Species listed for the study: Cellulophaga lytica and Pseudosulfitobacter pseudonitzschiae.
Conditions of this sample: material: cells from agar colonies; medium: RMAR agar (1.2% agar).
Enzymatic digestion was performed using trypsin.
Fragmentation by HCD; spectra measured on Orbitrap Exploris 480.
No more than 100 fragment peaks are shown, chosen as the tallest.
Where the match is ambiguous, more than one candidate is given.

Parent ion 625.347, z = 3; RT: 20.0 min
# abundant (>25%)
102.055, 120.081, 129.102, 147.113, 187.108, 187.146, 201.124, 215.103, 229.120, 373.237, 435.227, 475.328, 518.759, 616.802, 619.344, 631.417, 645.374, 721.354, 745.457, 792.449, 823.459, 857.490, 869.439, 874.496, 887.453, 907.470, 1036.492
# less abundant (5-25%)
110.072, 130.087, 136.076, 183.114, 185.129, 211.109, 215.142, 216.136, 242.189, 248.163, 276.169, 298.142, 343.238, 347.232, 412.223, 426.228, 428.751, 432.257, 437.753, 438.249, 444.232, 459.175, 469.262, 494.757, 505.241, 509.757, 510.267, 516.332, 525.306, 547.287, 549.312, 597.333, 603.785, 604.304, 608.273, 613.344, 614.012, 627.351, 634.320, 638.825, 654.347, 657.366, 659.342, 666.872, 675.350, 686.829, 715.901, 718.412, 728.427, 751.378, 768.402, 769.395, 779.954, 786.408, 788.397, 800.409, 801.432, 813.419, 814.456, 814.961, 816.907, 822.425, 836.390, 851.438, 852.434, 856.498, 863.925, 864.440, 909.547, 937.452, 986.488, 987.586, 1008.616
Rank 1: EVSKVENTLENGVKVTK
Confidence: 0.99
Modified residues: none
Formula: C80H140N22O29
Calculated monoisotopic mass: 1873.0157 Da
Matched intensity: 54%
Bonds covered: 12 of 16
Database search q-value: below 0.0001
Source protein: Ferredoxin--NAD(+) reductase (Celly_2487, F0RI23)
Protein positions: 213-229
Organism: Cellulophaga lytica
Residues whose order the peaks leave open: E1-V2, V5-N7, G12-V13
Labelled peaks: 102.055 a1, 129.102 y1-H2O, 130.087 y1-NH3, 147.113 y1, 187.108 VS internal, 187.146 TL-CO internal, 201.124 a2, 211.109 b2-H2O, 215.142 TL internal, 216.136 SK internal, 229.120 b2, 248.163 y2, 298.142 b3-H2O, 347.232 y3, 373.237 y7++, 426.228 b4-H2O, 428.751 y8-H2O++, 435.227 b8-H2O++, 437.753 y8++, 444.232 b8++, 475.328 y4, 525.306 b5-H2O, 549.312 y15+++, 619.344 p-H2O+++, 631.417 y6, 654.347 b6-H2O, 657.366 y12-H2O++, 715.901 y13++, 728.427 y7-NH3, 745.457 y7, 768.402 b7-H2O, 779.954 y14++, 786.408 b7, 814.456 y15-H2O++, 814.961 y15-NH3++, 823.459 y15++, 856.498 y8-H2O, 857.490 y8-NH3, 869.439 b8-H2O, 874.496 y8, 887.453 b8, 987.586 y9